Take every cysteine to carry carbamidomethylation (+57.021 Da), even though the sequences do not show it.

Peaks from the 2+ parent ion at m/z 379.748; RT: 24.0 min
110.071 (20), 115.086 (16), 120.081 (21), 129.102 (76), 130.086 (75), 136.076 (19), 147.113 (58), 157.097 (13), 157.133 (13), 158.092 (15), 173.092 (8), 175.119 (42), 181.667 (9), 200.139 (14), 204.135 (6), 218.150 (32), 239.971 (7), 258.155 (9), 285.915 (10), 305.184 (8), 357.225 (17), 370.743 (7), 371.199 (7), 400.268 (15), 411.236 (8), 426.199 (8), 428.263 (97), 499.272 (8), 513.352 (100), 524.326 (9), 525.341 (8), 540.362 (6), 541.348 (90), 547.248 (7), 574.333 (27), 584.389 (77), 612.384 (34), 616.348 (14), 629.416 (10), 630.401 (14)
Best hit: RTVALAK
Confidence in the match: firm
PTMs: none | Formula: C33H63N11O9 | Share of listed intensity explained: 69% | Cleavages seen: 5 of 6 | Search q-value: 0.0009 | Protein: Aspartate aminotransferase (Rv3722c, O69689) | Precursor neutral mass: 757.481 Da
Fragment matches:
y1-H2O	129.102
y1-NH3	130.086
y1	147.113
y2-H2O	200.139
y2	218.150
b2	258.155
b3	357.225
parent-H2O 2+	370.743
a4	400.268
b4-NH3	411.236
b4	428.263
a5	513.352
b5-NH3	524.326
b5	541.348
a6	584.389
b6	612.384

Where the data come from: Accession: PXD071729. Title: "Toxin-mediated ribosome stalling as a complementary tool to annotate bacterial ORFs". The sample derives from Mycobacterium tuberculosis H37Rv. Digestion protease: trypsin. The experiment used Orbitrap Eclipse as its mass spectrometer.